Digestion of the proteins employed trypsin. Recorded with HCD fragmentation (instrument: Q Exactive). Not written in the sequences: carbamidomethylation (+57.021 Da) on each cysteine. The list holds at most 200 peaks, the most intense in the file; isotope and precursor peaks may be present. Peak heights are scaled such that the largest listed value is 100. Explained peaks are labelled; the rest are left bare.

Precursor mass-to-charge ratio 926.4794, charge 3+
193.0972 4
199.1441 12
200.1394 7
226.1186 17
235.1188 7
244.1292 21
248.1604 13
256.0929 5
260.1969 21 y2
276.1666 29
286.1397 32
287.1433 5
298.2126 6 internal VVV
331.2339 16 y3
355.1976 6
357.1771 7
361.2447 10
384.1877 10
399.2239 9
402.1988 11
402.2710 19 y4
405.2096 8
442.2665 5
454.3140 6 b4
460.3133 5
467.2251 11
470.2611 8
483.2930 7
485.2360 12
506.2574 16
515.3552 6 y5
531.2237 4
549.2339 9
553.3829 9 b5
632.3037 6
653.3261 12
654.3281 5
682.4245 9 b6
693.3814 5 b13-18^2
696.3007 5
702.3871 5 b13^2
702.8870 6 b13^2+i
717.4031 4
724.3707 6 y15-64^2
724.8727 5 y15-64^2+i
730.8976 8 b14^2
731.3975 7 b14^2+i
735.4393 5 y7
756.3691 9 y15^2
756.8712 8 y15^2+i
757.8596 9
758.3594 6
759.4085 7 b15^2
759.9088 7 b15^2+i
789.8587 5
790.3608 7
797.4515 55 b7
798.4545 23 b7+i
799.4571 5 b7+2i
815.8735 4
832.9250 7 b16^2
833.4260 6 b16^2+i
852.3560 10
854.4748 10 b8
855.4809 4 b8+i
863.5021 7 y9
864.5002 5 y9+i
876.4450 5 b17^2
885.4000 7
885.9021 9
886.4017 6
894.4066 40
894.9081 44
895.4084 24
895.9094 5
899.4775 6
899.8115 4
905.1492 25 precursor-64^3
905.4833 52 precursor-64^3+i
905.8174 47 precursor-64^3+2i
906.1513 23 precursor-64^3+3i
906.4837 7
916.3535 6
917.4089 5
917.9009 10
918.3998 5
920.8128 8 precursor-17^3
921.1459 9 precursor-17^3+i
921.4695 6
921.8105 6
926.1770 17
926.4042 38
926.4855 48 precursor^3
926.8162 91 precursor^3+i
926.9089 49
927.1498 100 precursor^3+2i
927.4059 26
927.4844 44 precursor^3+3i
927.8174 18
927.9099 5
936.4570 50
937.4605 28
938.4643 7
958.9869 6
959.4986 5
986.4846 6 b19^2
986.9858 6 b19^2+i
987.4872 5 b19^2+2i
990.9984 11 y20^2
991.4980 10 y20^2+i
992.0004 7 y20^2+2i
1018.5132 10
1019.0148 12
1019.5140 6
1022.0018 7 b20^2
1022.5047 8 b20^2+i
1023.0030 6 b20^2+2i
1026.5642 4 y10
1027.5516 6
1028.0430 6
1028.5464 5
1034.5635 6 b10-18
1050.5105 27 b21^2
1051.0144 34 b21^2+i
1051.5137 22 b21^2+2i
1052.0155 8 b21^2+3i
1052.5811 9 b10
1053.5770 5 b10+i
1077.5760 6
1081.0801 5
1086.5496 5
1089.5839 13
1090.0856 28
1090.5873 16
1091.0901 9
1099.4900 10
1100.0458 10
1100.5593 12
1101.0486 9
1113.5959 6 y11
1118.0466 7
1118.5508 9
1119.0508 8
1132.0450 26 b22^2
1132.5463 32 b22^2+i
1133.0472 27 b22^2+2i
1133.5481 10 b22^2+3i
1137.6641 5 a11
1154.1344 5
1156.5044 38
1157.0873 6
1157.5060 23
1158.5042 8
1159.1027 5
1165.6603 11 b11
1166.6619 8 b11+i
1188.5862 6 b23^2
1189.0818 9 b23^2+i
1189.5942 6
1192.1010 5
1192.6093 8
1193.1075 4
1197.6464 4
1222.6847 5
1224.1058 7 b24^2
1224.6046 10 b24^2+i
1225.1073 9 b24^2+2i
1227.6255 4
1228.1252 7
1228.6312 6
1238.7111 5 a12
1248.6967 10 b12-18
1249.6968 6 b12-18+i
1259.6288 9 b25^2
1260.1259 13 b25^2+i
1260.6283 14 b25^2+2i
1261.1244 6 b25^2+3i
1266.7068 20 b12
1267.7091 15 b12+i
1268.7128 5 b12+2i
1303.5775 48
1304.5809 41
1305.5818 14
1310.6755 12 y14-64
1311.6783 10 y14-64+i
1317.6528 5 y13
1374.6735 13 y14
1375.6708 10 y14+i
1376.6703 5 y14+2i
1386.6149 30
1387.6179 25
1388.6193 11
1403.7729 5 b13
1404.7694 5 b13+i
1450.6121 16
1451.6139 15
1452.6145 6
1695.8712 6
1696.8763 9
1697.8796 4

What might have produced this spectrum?
RVVVVEDGPTLTHGGM[+15.9949]SYGAGYIAAIK
Probability: 99%

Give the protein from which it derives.
CobW/HypB/UreG nucleotide-binding domain-containing protein (COPRO5265_1089, B5Y9F3, Coprothermobacter proteolyticus), residues 313 to 339.